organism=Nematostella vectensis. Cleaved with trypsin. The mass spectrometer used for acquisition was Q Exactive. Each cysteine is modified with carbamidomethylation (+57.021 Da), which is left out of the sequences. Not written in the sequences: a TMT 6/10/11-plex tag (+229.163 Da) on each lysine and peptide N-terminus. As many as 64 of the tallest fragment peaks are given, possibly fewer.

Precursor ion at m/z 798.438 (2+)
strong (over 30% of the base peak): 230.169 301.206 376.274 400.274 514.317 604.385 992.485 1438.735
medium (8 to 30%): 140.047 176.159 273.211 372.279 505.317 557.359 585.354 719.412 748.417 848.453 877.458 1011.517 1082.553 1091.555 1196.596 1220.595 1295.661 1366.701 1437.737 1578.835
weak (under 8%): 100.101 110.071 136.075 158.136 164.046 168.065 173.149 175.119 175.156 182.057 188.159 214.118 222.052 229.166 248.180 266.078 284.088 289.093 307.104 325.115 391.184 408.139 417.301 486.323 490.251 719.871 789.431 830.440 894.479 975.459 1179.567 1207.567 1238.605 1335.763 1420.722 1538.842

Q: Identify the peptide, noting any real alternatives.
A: AVNAYEDVEK
Probability correct: 99%

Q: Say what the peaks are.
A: 376.274 = y1; 505.317 = y2; 604.385 = y3; 719.412 = y4; 848.453 = y5; 1011.517 = y6; 1082.553 = y7; 1196.596 = y8; 1295.661 = y9; 301.206 = b1; 400.274 = b2; 514.317 = b3; 585.354 = b4; 748.417 = b5; 877.458 = b6; 992.485 = b7; 1091.555 = b8; 1220.595 = b9; 830.440 = y5-H2O; 1179.567 = y8-NH3; 975.459 = b7-NH3; 273.211 = a1; 372.279 = a2; 486.323 = a3; 557.359 = a4; 789.431 = precursor-H2O^2+; 214.118 = internal-VN; 408.139 = internal-YED; 136.075 = imm(Y); 230.169 = intact tag

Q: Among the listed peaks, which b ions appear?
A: b1, b2, b3, b4, b5, b6, b7, b8 and b9.

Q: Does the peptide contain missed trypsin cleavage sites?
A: Missed cleavages: none.